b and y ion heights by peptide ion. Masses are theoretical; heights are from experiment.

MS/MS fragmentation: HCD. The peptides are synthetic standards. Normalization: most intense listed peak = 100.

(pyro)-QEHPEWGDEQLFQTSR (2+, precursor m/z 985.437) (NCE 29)
175.119 ... 6 "y1+"
262.151 ... 5 "y2+"
363.199 ... 12 "y3+"
378.141 ... 100 "b3+"
475.194 ... 5 "b4+"
491.257 ... 14 "y4+"
604.236 ... 41 "b5+"
638.326 ... 18 "y5+"
683.823 ... 5 "y11++"
751.410 ... 11 "y6+"
790.315 ... 18 "b6+"
796.871 ... 56 "y13++"
847.337 ... 6 "b7+"
865.400 ... 13 "y14++"
879.468 ... 11 "y7+"
962.364 ... 14 "b8+"
1008.511 ... 24 "y8+"
1091.406 ... 6 "b9+"
1123.538 ... 9 "y9+"
1180.559 ... 54 "y10+"
1219.465 ... 8 "b10+"
1332.549 ... 7 "b11+"
1366.639 ... 36 "y11+"
1479.618 ... 4 "b12+"
1495.681 ... 10 "y12+"
1592.734 ... 59 "y13+"
1607.676 ... 3 "b13+"

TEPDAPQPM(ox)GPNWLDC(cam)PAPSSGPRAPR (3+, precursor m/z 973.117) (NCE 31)
175.119 ... 4 "y1+"
231.098 ... 25 "b2+"
462.754 ... 10 "y9++"
514.214 ... 13 "b5+"
546.799 ... 8 "y11++"
626.814 ... 37 "y12++"
684.328 ... 8 "y13++"
740.870 ... 4 "y14++"
833.910 ... 4 "y15++"
939.457 ... 10 "y17++"
967.968 ... 25 "y18++"
1041.486 ... 4 "y19++"
1090.012 ... 100 "y20++"
1154.042 ... 6 "y21++"
1202.568 ... 63 "y22++"
1238.086 ... 12 "y23++"
1252.621 ... 25 "y12+"
1295.600 ... 6 "y24++"
1344.126 ... 17 "y25++"

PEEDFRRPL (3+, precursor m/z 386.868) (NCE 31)
132.102 ... 10 "y1+"
227.103 ... 12 "b2+"
229.155 ... 13 "y2+"
344.716 ... 100 "y5++"
356.145 ... 6 "b3+"
385.256 ... 4 "y3+"
402.230 ... 10 "y6++"
465.725 ... 4 "b7++"
466.751 ... 12 "y7++"
471.172 ... 8 "b4+"
531.272 ... 56 "y8++"

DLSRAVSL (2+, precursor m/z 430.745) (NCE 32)
132.102 ... 40 "y1+"
219.134 ... 46 "y2+"
229.118 ... 8 "b2+"
236.629 ... 1 "b4++"
272.148 ... 1 "b5++"
472.251 ... 17 "b4+"
543.289 ... 34 "b5+"
545.341 ... 5 "y5+"
632.373 ... 100 "y6+"
642.357 ... 39 "b6+"
729.389 ... 22 "b7+"

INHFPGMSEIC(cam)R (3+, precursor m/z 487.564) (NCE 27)
175.119 ... 21 "y1+"
224.620 ... 6 "y3++"
228.134 ... 3 "b2+"
289.142 ... 2 "y4++"
305.161 ... 2 "b5++"
332.658 ... 9 "y5++"
333.672 ... 8 "b6++"
335.150 ... 26 "y2+"
365.193 ... 17 "b3+"
398.178 ... 3 "y6++"
442.708 ... 3 "b8++"
448.234 ... 69 "y3+"
475.215 ... 6 "y8++"
507.229 ... 4 "b9++"
512.262 ... 31 "b4+"
577.276 ... 42 "y4+"
664.308 ... 100 "y5+"
666.336 ... 37 "b6+"
674.300 ... 6 "y11++"
797.376 ... 17 "b7+"
852.370 ... 8 "y7+"
884.408 ... 4 "b8+"
949.423 ... 6 "y8+"
1013.451 ... 3 "b9+"